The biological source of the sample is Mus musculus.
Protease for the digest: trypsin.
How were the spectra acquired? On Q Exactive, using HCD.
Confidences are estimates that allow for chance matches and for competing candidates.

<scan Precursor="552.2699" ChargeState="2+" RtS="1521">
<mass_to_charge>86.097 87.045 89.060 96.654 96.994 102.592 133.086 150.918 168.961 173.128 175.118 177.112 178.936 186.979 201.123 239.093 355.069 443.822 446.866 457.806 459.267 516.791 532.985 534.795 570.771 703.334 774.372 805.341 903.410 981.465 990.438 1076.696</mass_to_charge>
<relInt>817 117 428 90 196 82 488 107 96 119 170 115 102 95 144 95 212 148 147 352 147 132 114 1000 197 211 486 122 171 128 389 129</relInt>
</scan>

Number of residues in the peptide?
10 amino acid residues.

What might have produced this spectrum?
LSEAEDNVAR (confident)

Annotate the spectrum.
y1+ at 175.118; y4+ at 459.267; y6+ at 703.334; y7+ at 774.372; y8+ at 903.410; y9+ at 990.438; b2+ at 201.123; a2+ at 173.128; imm. L/I at 86.097

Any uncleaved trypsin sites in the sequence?
No missed cleavages.

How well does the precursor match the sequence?
Expected m/z 552.2700; deviation -0.2 ppm.

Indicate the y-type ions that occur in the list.
y1, y4, y6, y7, y8 and y9.

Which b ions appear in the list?
b2.